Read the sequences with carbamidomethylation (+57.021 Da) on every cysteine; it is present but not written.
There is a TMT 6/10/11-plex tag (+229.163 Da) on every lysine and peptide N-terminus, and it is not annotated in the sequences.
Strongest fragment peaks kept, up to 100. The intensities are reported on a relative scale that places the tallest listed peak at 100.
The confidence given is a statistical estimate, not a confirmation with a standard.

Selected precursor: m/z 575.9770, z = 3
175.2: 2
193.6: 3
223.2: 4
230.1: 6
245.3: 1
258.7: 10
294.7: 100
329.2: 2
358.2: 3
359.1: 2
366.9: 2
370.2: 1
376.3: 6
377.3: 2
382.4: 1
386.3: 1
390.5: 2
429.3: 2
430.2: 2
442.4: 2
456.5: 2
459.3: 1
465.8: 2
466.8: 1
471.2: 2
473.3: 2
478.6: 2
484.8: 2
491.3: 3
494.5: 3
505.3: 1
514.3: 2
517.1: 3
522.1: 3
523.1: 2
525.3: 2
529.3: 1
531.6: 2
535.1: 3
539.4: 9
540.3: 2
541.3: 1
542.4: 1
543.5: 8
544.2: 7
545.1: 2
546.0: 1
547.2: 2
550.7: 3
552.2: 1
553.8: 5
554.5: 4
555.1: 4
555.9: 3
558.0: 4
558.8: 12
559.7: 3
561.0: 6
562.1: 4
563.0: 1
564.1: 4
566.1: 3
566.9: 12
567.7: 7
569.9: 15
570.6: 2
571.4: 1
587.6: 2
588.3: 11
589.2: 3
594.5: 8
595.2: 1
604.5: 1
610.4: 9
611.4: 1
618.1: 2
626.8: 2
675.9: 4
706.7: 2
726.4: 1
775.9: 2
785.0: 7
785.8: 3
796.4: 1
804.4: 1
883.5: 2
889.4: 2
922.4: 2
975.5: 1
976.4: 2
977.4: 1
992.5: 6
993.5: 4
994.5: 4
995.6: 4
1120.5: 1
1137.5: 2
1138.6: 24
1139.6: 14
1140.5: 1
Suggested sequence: RSDPGTSGEAYK [99%]
Modifications: only the fixed ones
Elemental formula: C68[13C]8H122N18[15N]2O25
Mass error: -0.4 ppm
Explained intensity: 50%
Order taken from the database: R1-S2, P4-T6
What each peak is: 294.7: b3 2+; 1138.6: y9; 569.9: y9 2+; 1139.6: y9 13C; 558.8: b9 2+; 588.3: b3; 610.4: y3; 539.4: y2; 594.5: b10 2+; 376.3: y1; 675.9: b11 2+; 589.2: b3 13C; 494.5: b8 2+; 473.3: b2; 465.8: b7 2+; 540.3: y2 13C; 883.5: y6; 611.4: y3 13C

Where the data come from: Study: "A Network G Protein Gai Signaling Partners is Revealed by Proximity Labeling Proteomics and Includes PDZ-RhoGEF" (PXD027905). Biological source: Homo sapiens. The proteins had been digested by trypsin. The mass spectrometer used was Orbitrap Fusion, with CID as the fragmentation method. Low-resolution MS/MS; allow 0.5 m/z on fragment masses.